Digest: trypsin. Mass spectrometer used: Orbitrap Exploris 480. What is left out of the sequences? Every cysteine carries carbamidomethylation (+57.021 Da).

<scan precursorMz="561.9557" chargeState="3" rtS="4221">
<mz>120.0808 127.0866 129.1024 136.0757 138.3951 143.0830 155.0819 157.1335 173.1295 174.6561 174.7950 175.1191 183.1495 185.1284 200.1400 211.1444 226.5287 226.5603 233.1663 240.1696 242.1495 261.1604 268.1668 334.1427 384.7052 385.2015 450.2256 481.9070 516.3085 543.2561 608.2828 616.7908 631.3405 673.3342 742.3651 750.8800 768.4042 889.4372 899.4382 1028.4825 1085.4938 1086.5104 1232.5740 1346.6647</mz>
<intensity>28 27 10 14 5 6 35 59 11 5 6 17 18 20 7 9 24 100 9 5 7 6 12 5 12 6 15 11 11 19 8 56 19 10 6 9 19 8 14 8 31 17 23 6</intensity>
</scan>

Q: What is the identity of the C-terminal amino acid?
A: Arginine (R)

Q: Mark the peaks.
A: y1+ +R 175.1191; y4+ +EIV 516.3085; y5+ +D 631.3405; y6+ +H 768.4042; y6++ 384.7052; y7+ +M 899.4382; y7++ 450.2256; y8+ +E 1028.4825; y9+ +G 1085.4938; y9++ 543.2561; y10+ +F 1232.5740; y10++ 616.7908; y11++ +L 673.3342; b2+ +AL 185.1284; b3+ +G 242.1495; y10-NH3++ 608.2828; a2+ 157.1335; internal GP-CO 127.0866; internal GP 155.0819; internal PL-CO 183.1495; internal PL 211.1444; internal LF-CO 233.1663; internal LF 261.1604; internal LGP 268.1668; internal FGE 334.1427; F immonium 120.0808

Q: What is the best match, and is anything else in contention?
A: ALGPLFGEMHDEIVR (confidence 0.99)

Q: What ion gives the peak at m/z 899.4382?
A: At m/z 899.4382: y7+, corresponding to the last 7 residues (MHDEIVR), charge 1+.

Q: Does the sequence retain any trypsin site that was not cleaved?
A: No, none.

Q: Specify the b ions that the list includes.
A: b2 and b3.

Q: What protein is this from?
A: Cytochrome P450 (FOMPIDRAFT_1118911, S8EBB4, Fomitopsis schrenkii), residues 111 to 125.